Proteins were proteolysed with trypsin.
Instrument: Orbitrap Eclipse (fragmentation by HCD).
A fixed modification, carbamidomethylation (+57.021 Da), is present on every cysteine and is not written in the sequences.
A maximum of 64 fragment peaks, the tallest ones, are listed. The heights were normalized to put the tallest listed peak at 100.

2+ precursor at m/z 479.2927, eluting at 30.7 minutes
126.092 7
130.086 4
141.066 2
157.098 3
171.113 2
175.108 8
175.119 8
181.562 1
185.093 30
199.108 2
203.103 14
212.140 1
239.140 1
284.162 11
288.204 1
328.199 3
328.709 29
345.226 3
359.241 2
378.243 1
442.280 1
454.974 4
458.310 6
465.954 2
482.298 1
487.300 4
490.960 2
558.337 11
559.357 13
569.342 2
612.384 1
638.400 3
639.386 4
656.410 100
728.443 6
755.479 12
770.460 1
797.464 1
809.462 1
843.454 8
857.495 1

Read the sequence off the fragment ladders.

The precursor at m/z 479.2927 with charge 2+ has a neutral mass of 956.571 Da.

Series: y; read from: C-terminus; start: water plus a proton (19.018):
y1 175.119: +156.101 = R
y(n) 345.226: +170.107 = perhaps A + V, or G + L/I (order unknown)
y(n) 458.310: +113.084 = L/I
y(n) 559.357: +101.047 = T
y(n) 656.410: +97.053 = P
y(n) 755.479: +99.069 = V
What is left from the last y ion to MH+: 202.10 = a mass that would fit T + T

That gives <202.10>VPTL<170.107>R; these steps do not settle the rest. L is written for L/I.

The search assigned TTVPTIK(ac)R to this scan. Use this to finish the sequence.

Gap 202.10 -> TT (202.095)
Gap 170.107 -> K(ac) (170.106)
Whole peptide: calculated 956.565 Da, measured 956.571.

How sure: confident, 99%
Fragment annotation: 175.119 is y1, 345.226 is y2, 458.310 is y3, 559.357 is y4, 656.410 is y5, 328.709 is y5^2, 755.479 is y6, 378.243 is y6^2, 203.103 is b2, 328.199 is y2-NH3, 638.400 is y5-H2O, 639.386 is y5-NH3, 185.093 is b2-H2O, 284.162 is b3-H2O, 175.108 is a2, 171.113 is internal-PT-CO, 199.108 is internal-PT, 482.298 is internal-PTIK(ac), 126.092 is Imm-K(ac)-NH3